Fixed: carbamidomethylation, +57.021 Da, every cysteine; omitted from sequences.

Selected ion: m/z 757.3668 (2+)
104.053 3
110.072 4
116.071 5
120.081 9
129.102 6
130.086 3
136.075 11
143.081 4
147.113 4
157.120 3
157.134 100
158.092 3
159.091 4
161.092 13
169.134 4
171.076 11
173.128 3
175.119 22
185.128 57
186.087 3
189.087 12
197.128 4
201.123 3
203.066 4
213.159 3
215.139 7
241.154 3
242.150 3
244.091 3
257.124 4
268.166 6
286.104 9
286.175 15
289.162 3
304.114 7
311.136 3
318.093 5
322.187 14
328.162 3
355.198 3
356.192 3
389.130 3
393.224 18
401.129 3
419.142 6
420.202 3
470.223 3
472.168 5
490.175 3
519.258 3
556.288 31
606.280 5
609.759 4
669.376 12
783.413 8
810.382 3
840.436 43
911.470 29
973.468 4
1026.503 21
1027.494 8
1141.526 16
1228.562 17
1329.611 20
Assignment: AITSDDAGNIYAFR
Probability: 0.99
PTMs: none
Elemental formula: C66H100N18O23
Precursor mass error: -1.2 ppm
Source protein: Hemopexin (hpxa, A0A1S3PQV6)
Location: 266-279
Termini: one end was not made by the enzyme
Fragment ions: 120.081 -> immonium F; 136.075 -> immonium Y; 157.134 -> a2; 158.092 -> y1-NH3; 161.092 -> TS-CO internal; 171.076 -> TS-H2O internal; 175.119 -> y1; 185.128 -> b2; 189.087 -> TS internal; 197.128 -> IT-H2O internal; 203.066 -> SD internal; 215.139 -> IT internal; 244.091 -> DAG internal; 268.166 -> b3-H2O; 286.104 -> TSD-H2O internal; 286.175 -> b3; 304.114 -> TSD internal; 318.093 -> SDD internal; 322.187 -> y2; 355.198 -> b4-H2O; 356.192 -> AGNI internal; 389.130 -> SDDA internal; 393.224 -> y3; 419.142 -> TSDD internal; 470.223 -> b5-H2O; 556.288 -> y4; 669.376 -> y5; 783.413 -> y6; 840.436 -> y7; 911.470 -> y8; 1026.503 -> y9; 1141.526 -> y10; 1228.562 -> y11; 1329.611 -> y12

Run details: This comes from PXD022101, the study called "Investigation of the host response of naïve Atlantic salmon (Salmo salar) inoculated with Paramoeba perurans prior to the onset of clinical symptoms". Sample origin: Salmo salar. Sample conditions: material: blood serum. Digestion: trypsin. How were the spectra acquired? On Q Exactive, using HCD.